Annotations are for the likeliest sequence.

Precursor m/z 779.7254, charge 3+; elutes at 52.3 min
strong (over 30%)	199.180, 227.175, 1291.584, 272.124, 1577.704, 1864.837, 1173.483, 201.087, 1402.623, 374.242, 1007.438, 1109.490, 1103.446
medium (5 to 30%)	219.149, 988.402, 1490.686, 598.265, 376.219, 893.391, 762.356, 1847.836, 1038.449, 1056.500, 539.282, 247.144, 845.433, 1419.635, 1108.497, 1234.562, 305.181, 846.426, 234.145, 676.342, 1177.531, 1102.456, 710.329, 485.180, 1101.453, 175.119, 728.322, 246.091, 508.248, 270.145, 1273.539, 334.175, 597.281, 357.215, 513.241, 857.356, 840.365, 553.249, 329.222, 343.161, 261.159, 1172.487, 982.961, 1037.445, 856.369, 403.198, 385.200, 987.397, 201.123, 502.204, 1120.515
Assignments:
y2 +SK: 234.145
y3 +A: 305.181
y4 +A: 376.219
y5 +Y: 539.282
y5++: 270.145
y6 +H: 676.342
y8 +GC(+57.02): 893.391
y9 +N: 1007.438
y10 +I: 1120.515
y11 +G: 1177.531
y12 +G: 1234.562
y13 +G: 1291.584
y14 +Q: 1419.635
y14++: 710.329
y15 +A: 1490.686
y16 +S: 1577.704
y19 +SSI: 1864.837
b2 +II: 227.175
b3 +F: 374.242
y14-NH3: 1402.623
y19-NH3: 1847.836
a2: 199.180
SI internal: 201.123
FV-CO internal: 219.149
FV internal: 247.144
IF internal: 261.159
FVS internal: 334.175
Best hit: IIFVSSISAQGGGINGC(+57.02)HYAASK
Conf.: confident
PTMs: carbamidomethylation on C17; Chemical formula: C102H161N29O32S; Mass error: -1.7 ppm; Share of listed intensity explained: 57%; Backbone bonds with an ion: 17 of 22; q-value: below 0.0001; Taxon: Sordaria macrospora; Order not shown by the fragments: S5-I7, G16-C17, S22-K23

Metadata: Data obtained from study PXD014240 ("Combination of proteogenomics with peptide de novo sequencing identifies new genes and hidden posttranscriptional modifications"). Species: Sordaria macrospora. Conditions of this sample: strain: R19027 (wild type); genotype: wild type; genome: PRJNA391581; material: mycelium; time: 7 days; medium: BMM liquid medium; method: trypsin digestion, pH 8. Digestion of the proteins employed trypsin.